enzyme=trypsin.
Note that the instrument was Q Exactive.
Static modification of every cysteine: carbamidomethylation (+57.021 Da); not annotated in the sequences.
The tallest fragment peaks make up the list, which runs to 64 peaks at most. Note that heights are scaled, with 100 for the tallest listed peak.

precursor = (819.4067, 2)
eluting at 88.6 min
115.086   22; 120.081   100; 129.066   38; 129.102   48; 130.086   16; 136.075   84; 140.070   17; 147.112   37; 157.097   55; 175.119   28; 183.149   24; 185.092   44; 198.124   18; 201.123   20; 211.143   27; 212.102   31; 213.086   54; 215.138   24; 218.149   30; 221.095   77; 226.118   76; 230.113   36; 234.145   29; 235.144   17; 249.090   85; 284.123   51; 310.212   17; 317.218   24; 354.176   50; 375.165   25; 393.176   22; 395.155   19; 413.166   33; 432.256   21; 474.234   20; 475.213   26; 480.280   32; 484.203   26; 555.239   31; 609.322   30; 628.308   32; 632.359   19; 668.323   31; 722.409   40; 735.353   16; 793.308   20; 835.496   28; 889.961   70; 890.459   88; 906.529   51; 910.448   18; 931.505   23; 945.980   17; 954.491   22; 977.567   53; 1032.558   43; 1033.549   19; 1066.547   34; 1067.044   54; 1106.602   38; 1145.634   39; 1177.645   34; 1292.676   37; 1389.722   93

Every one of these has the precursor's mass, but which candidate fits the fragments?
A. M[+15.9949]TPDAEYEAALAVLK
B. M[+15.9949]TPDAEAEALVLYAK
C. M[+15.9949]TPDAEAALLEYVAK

It's C: M[+15.9949]TPDAEAALLEYVAK. Matched b and y ions by option: 7 for A, 9 for B and 14 for C.

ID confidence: 0.99
Assigned peaks: 129.102 y(1)-H2O; 130.086 y(1)-NH3; 136.075 immonium Y; 147.112 y(1); 185.092 b(2)-CH4SO; 201.123 y(2)-NH3; 218.149 y(2); 221.095 a(2); 249.090 b(2); 284.123 internal PDA; 317.218 y(3); 413.166 internal PDAE; 480.280 y(4); 484.203 internal PDAEA; 555.239 internal PDAEAA; 609.322 y(5); 722.409 y(6); 835.496 y(7); 906.529 y(8); 977.567 y(9); 1106.602 y(10); 1177.645 y(11); 1292.676 y(12); 1389.722 y(13)